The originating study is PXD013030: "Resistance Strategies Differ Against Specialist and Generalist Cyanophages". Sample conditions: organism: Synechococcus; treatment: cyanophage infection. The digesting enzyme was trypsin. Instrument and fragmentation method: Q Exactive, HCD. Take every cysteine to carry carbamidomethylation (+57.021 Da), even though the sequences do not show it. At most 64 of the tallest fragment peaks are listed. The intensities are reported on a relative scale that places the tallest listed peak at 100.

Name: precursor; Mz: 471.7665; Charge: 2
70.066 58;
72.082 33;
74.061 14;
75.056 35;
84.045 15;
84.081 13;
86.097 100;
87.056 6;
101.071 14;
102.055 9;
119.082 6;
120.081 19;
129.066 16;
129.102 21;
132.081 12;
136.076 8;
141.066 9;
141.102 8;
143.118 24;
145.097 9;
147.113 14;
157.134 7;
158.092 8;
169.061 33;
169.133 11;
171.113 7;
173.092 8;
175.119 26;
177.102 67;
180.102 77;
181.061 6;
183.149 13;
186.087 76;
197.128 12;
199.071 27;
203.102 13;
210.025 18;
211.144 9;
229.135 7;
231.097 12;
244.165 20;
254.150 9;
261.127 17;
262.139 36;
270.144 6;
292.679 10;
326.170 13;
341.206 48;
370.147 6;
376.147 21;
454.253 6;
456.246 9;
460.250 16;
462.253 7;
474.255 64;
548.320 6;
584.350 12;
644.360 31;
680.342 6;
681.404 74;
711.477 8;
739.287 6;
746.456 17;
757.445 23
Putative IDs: {"GQLGIPTEK": "very strong"}
Elemental formula: C41H71N11O14
Calculated mass: 941.5182 Da
Error: +0.3 ppm
Explained intensity: 38%
Bonds covered: 4 of 8
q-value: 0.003
Measured neutral mass: 941.518 Da
Peak labels:
| m/z | ion |
|---|---|
| 70.066 | imm. P |
| 74.061 | imm. T |
| 84.045 | imm. E-H2O |
| 84.081 | imm. K-NH3 |
| 86.097 | imm. L/I |
| 101.071 | imm. Q |
| 102.055 | imm. E |
| 129.102 | y1-H2O |
| 147.113 | y1 |
| 158.092 | a2 |
| 169.061 | b2-NH3 |
| 186.087 | b2 |
| 456.246 | y4-H2O |
| 474.255 | y4 |
| 548.320 | b6-H2O |
| 644.360 | y6 |
| 757.445 | y7 |